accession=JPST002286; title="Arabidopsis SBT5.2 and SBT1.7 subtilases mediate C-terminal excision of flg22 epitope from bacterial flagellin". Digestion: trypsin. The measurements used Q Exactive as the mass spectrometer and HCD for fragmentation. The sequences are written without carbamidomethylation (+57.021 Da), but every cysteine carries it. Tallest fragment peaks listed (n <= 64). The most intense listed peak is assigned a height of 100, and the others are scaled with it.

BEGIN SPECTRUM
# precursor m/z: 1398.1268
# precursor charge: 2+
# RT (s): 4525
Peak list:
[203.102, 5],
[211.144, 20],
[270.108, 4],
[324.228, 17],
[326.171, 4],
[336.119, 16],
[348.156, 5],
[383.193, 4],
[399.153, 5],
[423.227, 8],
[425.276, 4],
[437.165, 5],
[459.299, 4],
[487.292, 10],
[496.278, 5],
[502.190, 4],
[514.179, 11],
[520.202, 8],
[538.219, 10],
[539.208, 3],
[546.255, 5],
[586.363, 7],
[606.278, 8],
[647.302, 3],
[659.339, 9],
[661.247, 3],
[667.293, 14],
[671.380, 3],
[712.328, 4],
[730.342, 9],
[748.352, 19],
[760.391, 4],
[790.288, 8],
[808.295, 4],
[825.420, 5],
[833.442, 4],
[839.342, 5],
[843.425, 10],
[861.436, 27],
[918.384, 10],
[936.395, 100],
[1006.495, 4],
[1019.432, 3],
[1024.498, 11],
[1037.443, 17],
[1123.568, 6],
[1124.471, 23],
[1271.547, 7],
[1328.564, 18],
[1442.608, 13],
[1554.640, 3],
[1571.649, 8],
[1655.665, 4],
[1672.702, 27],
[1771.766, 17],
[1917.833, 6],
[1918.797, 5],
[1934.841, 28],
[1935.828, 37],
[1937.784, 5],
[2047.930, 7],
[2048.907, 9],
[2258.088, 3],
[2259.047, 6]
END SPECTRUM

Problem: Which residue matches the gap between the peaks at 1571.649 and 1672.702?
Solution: The two peaks differ by 101.053; this matches threonine (T), residue mass 101.048.

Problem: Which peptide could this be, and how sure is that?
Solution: TTYGDPLIYVTENGFSTPGDEDFEK - 0.99

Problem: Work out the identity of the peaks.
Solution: b2 at 203.102, int(PL) at 211.144, int(GDP) at 270.108, int(PLI) at 324.228, int(DPL) at 326.171, int(YGD) at 336.119, b3-H2O at 348.156, int(GDPL) at 383.193, int(PGDE) at 399.153, y3 at 423.227, int(TYGD) at 437.165, int(PLIY) at 487.292, int(PGDED) at 514.179, b5-H2O at 520.202, b5 at 538.219, int(PLIYV) at 586.363, int(PGDEDF) at 661.247, y5 at 667.293, b7-H2O at 730.342, b7 at 748.352, a8 at 833.442, y7 at 839.342, b8-H2O at 843.425, b8 at 861.436, y8-H2O at 918.384, y8 at 936.395, b9-H2O at 1006.495, y9-H2O at 1019.432, b9 at 1024.498, y9 at 1037.443, b10 at 1123.568, y10 at 1124.471, y11 at 1271.547, y12 at 1328.564, y13 at 1442.608, y14 at 1571.649, y15-NH3 at 1655.665, y15 at 1672.702, y16 at 1771.766, y17 at 1934.841, y17 13C at 1935.828, y18 at 2047.930

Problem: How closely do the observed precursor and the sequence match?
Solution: Expected m/z 1398.1322; deviation -3.8 ppm.